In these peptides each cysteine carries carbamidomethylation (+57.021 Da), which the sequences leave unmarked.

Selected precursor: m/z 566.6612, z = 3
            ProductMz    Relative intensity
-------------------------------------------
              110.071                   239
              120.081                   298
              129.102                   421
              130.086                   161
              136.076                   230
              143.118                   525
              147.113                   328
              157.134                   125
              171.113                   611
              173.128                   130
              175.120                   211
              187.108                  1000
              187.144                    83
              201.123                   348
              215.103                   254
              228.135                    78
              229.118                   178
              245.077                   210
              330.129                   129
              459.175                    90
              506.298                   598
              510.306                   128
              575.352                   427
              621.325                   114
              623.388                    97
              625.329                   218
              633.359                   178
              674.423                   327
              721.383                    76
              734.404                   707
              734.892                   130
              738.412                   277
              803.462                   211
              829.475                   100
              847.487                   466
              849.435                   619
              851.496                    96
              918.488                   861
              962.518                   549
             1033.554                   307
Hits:
1. DIKPGNLLLTTNGTLK (probable)
Modified residues: none
Mass error: -6.2 ppm
Intensity explained: 29%
Bonds covered: 7 of 15
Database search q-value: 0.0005
Observed mass: 1696.962 Da
Order not shown by the fragments: D1-I2, K3-N6, T11-L15
Matched peaks: 147.113 y1 | 633.359 y6 | 734.404 y7 | 847.487 y8 | 229.118 b2 | 625.329 b6 | 738.412 b7 | 851.496 b8 | 129.102 y1-H2O | 130.086 y1-NH3 | 829.475 y8-H2O | 721.383 b7-NH3 | 201.123 a2
Likely also present: DVDEVSSLLR (2+), giving 175.120 y1 | 215.103 b2 | 330.129 b3 | 459.175 b4 | 575.352 y5 | 674.423 y6 | 803.462 y7 | 918.488 y8

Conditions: Organisms in this study: Homo sapiens and Mus musculus. Sample details: strain: C57BL/6; material: cerebellum; genotype: Sacs knockout; extract: whole tissue lysate (8 M urea); method: Orbitrap Exploris 480. The protease here was trypsin. Ion dissociation was performed by HCD.